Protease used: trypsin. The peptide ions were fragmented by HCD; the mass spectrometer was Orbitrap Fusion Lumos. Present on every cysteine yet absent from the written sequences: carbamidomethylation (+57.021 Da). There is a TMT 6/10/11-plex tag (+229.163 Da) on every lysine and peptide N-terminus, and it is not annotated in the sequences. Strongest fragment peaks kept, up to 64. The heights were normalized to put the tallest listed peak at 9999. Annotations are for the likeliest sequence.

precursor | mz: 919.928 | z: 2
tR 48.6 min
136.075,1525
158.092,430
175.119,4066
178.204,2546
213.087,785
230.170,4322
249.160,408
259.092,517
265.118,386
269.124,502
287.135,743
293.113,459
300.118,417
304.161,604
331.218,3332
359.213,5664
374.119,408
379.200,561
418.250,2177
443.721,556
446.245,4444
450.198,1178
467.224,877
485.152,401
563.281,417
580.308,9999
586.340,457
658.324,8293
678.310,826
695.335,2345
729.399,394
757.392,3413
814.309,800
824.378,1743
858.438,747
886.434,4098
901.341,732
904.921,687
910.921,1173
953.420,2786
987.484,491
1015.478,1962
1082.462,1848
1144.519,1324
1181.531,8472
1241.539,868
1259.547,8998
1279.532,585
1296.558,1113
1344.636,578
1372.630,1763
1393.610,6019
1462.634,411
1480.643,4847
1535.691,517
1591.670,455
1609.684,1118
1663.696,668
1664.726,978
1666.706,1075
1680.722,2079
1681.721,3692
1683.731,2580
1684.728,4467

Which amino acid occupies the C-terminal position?
It is arginine (R).

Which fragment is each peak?
y1 = 175.119 | y2 = 304.161 | y3 = 467.224 | y4 = 580.308 | y5 = 695.335 | y6 = 824.378 | y7 = 953.420 | y8 = 1082.462 | y9 = 1181.531 | y10 = 1296.558 | y11 = 1393.610 | y12 = 1480.643 | b1 = 359.213 | b2 = 446.245 | b4 = 658.324 | b5 = 757.392 | b6 = 886.434 | b7 = 1015.478 | b8 = 1144.519 | b9 = 1259.547 | b10 = 1372.630 | b11 = 1535.691 | b12 = 1664.726 | y1-NH3 = 158.092 | y2-NH3 = 287.135 | y3-NH3 = 450.198 | y4-NH3 = 563.281 | y5-NH3 = 678.310 | y10-NH3 = 1279.532 | y12-H2O = 1462.634 | b9-H2O = 1241.539 | a1 = 331.218 | a2 = 418.250 | a5 = 729.399 | a6 = 858.438 | a7 = 987.484 | a10 = 1344.636 | prec-H2O²⁺ = 910.921 | internal-PD = 213.087 | internal-EE = 259.092 | internal-YE-CO = 265.118 | internal-YE = 293.113 | internal-SPD = 300.118 | internal-EED = 374.119 | imm. Y = 136.075 | whole tag = 230.170

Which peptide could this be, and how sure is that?
- ESPDVEEEDLYER: 99%

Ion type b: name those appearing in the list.
b1, b2, b4, b5, b6, b7, b8, b9, b10, b11 and b12.